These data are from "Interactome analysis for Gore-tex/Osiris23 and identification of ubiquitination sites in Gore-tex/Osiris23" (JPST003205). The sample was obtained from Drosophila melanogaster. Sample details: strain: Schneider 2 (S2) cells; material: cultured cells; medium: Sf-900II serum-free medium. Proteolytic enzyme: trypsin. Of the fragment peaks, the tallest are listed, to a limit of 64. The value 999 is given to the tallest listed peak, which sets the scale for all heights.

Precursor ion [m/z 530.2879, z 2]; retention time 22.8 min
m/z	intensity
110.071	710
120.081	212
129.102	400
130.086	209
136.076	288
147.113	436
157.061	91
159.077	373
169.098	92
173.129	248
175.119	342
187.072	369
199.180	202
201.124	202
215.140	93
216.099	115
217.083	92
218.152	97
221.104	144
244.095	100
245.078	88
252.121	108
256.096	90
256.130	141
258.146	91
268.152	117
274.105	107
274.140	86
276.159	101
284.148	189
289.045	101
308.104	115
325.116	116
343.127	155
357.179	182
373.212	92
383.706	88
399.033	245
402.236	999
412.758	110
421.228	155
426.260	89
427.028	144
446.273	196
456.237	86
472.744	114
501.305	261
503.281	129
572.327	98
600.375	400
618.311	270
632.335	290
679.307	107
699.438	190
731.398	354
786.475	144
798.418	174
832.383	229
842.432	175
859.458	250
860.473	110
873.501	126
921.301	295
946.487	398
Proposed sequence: DASSVVVPSAK (very strong)
Elemental formula: C45H78N12O17
Explained intensity: 39%
Backbone bonds with an ion: 8 of 10
Source protein: Eps15 homology domain containing protein-binding protein 1, isoform F (Ehbp1, A4UZL3)
Protein positions: 390-400
Protein's organism: Drosophila melanogaster
Neutral mass: 1058.561 Da
Order not shown by the fragments: D1-A2, P8-S9
Labelled peaks:
402.236 → y4
147.113 → y1
129.102 → y1-18
600.375 → y6
159.077 → a2
187.072 → b2
501.305 → y5
130.086 → y1-17
201.124 → y2-17
699.438 → y7
842.432 → b9
343.127 → b4-18
786.475 → y8
256.130 → int PSA
873.501 → y9
274.105 → b3
218.152 → y2
373.212 → int SSVV
256.096 → b3-18
274.140 → int SSV